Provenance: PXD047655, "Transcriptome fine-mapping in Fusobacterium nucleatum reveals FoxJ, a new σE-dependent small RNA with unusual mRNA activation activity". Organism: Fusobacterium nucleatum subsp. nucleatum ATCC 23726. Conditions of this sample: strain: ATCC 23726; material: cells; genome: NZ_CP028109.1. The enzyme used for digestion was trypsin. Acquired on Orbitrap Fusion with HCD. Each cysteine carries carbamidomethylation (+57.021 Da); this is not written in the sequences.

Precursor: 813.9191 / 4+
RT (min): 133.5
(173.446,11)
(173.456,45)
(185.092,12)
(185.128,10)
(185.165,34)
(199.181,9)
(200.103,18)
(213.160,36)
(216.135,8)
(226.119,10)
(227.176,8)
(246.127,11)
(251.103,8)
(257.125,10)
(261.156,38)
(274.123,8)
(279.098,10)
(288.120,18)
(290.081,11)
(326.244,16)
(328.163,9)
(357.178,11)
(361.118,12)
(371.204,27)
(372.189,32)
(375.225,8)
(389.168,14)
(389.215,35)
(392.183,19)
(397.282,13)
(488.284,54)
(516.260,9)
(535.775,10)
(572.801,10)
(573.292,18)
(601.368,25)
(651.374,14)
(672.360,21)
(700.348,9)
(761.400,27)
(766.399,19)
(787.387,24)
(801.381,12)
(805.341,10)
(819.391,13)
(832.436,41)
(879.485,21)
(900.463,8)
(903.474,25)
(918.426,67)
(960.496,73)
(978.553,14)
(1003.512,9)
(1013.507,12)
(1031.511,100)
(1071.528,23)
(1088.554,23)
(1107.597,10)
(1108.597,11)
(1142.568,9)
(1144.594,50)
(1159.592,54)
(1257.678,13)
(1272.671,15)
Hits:
#1 ISKEDVDMIILATTTADYIAQGAACIVQNK: high, 99%
Modified residues: only the fixed ones
Formula: C140H234N36O48S2
Precursor mass error: +1.7 ppm
Backbone bonds with an ion: 18 of 29
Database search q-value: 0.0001
Taxon: Fusobacterium nucleatum
Interpreted peaks: 1031.511 b9 | 960.496 y9 | 918.426 b8 | 1159.592 y11 | 488.284 y4 | 1144.594 b10 | 832.436 y7 | 261.156 y2 | 213.160 internal IV | 389.215 y3 | 185.165 internal IV-CO | 372.189 y3-NH3 | 371.204 y3-H2O | 761.400 y6 | 903.474 y8 | 601.368 y5 | 787.387 b7 | 1088.554 y10 | 1071.528 y10-NH3 | 672.360 b6 | 392.183 internal DYI | 288.120 internal TAD | 573.292 b5 | 200.103 internal AQ | 1272.671 y12 | 389.168 internal TTAD | 1257.678 b11 | 1013.507 b9-H2O | 246.127 internal CI-CO | 572.801 b10++ | 279.098 internal DY | 257.125 internal AQG | 185.128 internal LA | 516.260 b9++ | 199.181 internal II-CO | 1142.568 y11-NH3 | 1003.512 a9 | 328.163 internal AQGA | 900.463 b17-H2O++ | 216.135 internal SK | 251.103 internal DY-CO | 227.176 internal II | 274.123 internal CI